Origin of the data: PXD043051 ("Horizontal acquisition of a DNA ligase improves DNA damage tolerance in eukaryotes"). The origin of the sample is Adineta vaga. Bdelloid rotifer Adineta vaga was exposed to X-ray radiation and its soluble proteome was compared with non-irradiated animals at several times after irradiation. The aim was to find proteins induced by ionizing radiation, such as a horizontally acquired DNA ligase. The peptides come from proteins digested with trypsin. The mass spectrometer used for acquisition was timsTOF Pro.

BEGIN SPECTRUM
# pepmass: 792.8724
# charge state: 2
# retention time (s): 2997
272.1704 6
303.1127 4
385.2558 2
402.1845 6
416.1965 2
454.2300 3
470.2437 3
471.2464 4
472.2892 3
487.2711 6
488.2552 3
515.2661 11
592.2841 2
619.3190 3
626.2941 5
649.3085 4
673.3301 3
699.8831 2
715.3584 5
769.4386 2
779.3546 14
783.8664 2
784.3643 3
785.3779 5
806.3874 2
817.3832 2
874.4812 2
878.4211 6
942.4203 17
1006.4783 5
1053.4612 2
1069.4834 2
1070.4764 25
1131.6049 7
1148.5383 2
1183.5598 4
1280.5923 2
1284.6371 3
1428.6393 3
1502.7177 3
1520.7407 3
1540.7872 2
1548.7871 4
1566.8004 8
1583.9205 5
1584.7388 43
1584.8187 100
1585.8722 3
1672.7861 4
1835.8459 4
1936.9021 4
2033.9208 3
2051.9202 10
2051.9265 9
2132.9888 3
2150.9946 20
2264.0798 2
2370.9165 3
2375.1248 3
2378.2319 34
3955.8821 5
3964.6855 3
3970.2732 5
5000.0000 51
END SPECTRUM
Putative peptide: VGMNLQYC[Carbamidomethyl]M[Oxidation]SLPR - 0.70; VGMNIQYC[Carbamidomethyl]M[Oxidation]SLPR - 0.30
The I/L forms fit the peaks equally well.
Matched peaks for the first candidate: y2 = 272.1704; int(GMN) = 303.1127; y3 = 385.2558; b4 = 402.1845; int(GMNL) = 416.1965; y4 = 472.2892; a5 = 487.2711; b5 = 515.2661; y9++ = 592.2841; y5 = 619.3190; b6-NH3 = 626.2941; y10++ = 649.3085; y6-CH4SO = 715.3584; y6 = 779.3546; precursor-H2O++ = 783.8664; precursor-NH3++ = 784.3643; b7 = 806.3874; y7-CH4SO = 878.4211; y7 = 942.4203; y8-CH4SO = 1006.4783; y8-NH3 = 1053.4612; y8 = 1070.4764; y9 = 1183.5598; y10-NH3 = 1280.5923; y11 = 1428.6393; precursor = 1584.7388
Another precursor seems to contribute: IIVDTYGGWGAHGGGAFSGKDPSK [z=3] - y18 = 1672.7861; y19 = 1835.8459; y20 = 1936.9021; y21 = 2051.9202; y22 = 2150.9946; y23 = 2264.0798